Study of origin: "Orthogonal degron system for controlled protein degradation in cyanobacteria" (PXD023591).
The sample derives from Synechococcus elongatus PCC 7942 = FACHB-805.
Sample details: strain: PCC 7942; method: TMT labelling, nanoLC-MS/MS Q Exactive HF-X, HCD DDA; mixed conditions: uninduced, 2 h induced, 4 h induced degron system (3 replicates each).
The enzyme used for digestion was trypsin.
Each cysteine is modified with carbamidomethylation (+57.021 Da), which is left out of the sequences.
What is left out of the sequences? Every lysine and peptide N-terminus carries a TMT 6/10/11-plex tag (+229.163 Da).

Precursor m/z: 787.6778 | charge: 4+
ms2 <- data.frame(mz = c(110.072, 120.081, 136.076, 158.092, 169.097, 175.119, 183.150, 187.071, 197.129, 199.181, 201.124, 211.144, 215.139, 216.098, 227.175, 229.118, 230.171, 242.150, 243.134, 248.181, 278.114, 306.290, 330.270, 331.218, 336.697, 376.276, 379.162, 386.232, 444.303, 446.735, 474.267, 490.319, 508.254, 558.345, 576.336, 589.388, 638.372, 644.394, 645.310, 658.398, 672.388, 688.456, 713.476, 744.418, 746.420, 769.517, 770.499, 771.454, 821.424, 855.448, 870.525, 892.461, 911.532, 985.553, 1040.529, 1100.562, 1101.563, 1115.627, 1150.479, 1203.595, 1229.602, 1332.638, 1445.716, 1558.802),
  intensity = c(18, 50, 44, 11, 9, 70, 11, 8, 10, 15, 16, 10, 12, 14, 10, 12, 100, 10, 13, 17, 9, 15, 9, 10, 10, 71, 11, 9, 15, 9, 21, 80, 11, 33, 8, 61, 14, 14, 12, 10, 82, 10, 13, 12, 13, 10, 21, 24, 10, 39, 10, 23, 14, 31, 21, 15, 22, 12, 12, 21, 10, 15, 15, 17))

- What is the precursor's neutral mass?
  Neutral mass = 4 × (m/z − 1.00728) = 3146.682 Da.

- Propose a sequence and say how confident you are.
  TINNVVDITNYILLEYGQPLHAFDR [almost certain, 99%]

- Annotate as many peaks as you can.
  110.07 is immonium H | 120.08 is immonium F | 136.08 is immonium Y | 158.09 is y1-NH3 | 175.12 is y1 | 183.15 is internal-PL-CO | 197.13 is internal-IT-H2O | 199.18 is internal-IL-CO | 201.12 is internal-DI-CO | 211.14 is internal-PL | 215.14 is internal-IT | 216.10 is internal-TN | 227.18 is internal-IL | 229.12 is internal-DI | 230.17 is tag ion | 243.13 is internal-LE | 278.11 is internal-NY | 331.22 is b1 | 379.16 is internal-TNY | 444.30 is b2 | 508.25 is y4 | 558.35 is b3 | 644.39 is a4 | 645.31 is y5 | 672.39 is b4 | 771.45 is b5 | 855.45 is y7 | 870.53 is b6 | 985.55 is b7 | 1040.53 is y9 | 1203.60 is y10 | 1332.64 is y11 | 1445.72 is y12 | 1558.80 is y13

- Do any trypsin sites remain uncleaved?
  It has none.

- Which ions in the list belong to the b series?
  b1, b2, b3, b4, b5, b6 and b7.

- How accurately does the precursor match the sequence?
  Theoretical m/z 787.6724; mass error +6.9 ppm.